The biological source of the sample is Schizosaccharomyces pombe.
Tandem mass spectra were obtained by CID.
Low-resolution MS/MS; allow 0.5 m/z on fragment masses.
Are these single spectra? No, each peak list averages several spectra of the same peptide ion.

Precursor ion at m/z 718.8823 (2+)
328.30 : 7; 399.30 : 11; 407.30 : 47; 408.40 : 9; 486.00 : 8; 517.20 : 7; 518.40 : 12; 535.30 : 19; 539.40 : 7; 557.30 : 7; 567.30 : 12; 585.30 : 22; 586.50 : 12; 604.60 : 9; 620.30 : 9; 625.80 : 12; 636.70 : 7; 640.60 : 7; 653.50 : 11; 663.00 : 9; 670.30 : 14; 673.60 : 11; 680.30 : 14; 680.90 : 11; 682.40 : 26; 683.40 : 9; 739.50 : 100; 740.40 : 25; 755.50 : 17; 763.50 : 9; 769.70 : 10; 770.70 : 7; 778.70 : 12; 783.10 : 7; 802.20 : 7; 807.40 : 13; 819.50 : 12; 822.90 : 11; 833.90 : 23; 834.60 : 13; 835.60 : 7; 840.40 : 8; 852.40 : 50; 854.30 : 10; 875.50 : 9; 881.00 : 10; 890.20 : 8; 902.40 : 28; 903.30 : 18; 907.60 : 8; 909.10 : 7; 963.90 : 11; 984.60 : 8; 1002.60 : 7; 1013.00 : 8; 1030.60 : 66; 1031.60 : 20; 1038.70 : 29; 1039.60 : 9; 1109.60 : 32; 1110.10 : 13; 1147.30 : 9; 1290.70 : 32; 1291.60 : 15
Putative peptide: DLVAWLGFQPYK
Assignment confidence: 99%
Close rivals: none
Modifications: none
Monoisotopic mass: 1435.7500 Da
Explained intensity: 63%
Protein: Probable glutamine--tRNA ligase (qrs1, Q9Y7Y8)
Position in protein: 319-330
Peaks accounted for: 328.30: b3 | 399.30: b4 | 407.30: y3 | 408.40: y3 13C | 517.20: y4-H2O | 518.40: y4-NH3 | 535.30: y4 | 557.30: a5 | 567.30: b5-H2O | 585.30: b5 | 682.40: y5 | 683.40: y5 13C | 739.50: y6 | 740.40: y6 13C | 755.50: b7 | 852.40: y7 | 902.40: b8 | 903.30: b8 13C | 1002.60: a9 | 1030.60: b9 | 1031.60: b9 13C | 1038.70: y8 | 1039.60: y8 13C | 1109.60: y9 | 1290.70: b11 | 1291.60: b11 13C